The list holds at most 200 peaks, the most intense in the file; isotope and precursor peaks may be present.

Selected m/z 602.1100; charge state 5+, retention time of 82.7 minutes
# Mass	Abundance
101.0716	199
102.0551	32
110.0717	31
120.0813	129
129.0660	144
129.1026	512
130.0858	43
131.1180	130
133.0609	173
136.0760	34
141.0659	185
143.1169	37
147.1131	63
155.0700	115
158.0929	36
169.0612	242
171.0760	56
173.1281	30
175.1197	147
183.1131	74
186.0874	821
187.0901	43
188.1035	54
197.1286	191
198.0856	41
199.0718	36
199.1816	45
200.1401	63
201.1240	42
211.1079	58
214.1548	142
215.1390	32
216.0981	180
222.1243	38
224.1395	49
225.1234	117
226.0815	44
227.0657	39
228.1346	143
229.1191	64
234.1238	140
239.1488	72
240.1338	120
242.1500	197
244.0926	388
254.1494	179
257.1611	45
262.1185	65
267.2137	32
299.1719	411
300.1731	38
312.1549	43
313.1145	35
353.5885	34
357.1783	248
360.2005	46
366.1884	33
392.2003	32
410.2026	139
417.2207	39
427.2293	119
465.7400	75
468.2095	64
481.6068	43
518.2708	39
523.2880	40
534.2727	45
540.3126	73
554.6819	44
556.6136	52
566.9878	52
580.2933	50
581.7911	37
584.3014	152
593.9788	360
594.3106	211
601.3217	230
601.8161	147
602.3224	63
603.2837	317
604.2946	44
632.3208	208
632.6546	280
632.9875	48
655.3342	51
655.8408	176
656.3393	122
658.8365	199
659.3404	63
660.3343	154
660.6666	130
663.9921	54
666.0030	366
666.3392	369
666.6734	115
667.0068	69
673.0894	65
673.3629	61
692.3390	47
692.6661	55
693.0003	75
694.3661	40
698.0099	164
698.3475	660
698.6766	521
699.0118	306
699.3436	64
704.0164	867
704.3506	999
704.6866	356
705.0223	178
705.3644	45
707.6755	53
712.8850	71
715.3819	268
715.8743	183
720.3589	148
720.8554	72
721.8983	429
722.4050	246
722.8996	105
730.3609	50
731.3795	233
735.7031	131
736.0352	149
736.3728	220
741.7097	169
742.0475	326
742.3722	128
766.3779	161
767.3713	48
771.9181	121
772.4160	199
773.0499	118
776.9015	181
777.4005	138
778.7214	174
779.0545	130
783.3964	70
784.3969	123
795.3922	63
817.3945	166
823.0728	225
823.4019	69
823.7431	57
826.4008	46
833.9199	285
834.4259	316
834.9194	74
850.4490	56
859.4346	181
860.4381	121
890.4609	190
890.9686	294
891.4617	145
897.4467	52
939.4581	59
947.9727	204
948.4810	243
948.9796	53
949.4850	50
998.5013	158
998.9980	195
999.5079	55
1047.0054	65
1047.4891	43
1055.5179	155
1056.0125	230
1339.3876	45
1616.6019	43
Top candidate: ANLQIDQINTDLNLERSHAQKNENAR with an M+1 precursor
Assignment confidence: 0.90
Chemical formula: C123H205N43O45 | Explained intensity: 49% | Bonds covered: 20 of 25 | Organism: Homo sapiens
Interpreted peaks: imm(Q) (101.0716); imm(E) (102.0551); imm(H) (110.0717); a2 (158.0929); b2-NH3 (169.0612); y1 (175.1197); b2 (186.0874); b2 isotope (187.0901); b3 (299.1719); b3 isotope (300.1731); int QID (357.1783); y3 (360.2005); y6++ (366.1884); b4-NH3 (410.2026); b4 (427.2293); y8++ (465.7400); y13+++ (518.2708); b5-NH3 (523.2880); y9++ (534.2727); b5 (540.3126); y15+++ (593.9788); y15+++ isotope (594.3106); y16+++ (632.3208); y16+++ isotope (632.6546); y16+++ 2nd isotope (632.9875); b6 (655.3342); y11++ (655.8408); y11++ isotope (656.3393); y17+++ (666.0030); y17+++ isotope (666.3392); y17+++ 2nd isotope (666.6734); y17+++ 3rd isotope (667.0068); y18+++ (704.0164); y18+++ isotope (704.3506); y18+++ 2nd isotope (704.6866); y18+++ 3rd isotope (705.0223); y12++ (720.3589); y12++ isotope (720.8554); y6 (731.3795); y19+++ (741.7097); y19+++ isotope (742.0475); b7-NH3 (766.3779); y13++ (776.9015); y13++ isotope (777.4005); b7 (783.3964); y20+++ (784.3969); y14++ (833.9199); y14++ isotope (834.4259); y7 (859.4346); y7 isotope (860.4381); y15++ (890.4609); y15++ isotope (890.9686); y16-NH3++ (939.4581); y16++ (947.9727); y16++ isotope (948.4810); y16++ 2nd isotope (948.9796); y16++ 3rd isotope (949.4850); y17++ (998.5013); y17++ isotope (998.9980); y17++ 2nd isotope (999.5079); y18-NH3++ (1047.0054); y18++ (1055.5179); y18++ isotope (1056.0125)

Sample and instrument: Taxon: Homo sapiens. Recorded for this sample: material: peripheral blood mononuclear cells; treatment: inflammatory stimulation plus dexamethasone; extract: cytoplasmic proteins. Enzyme used for proteolysis: trypsin. Fragmentation | HCD.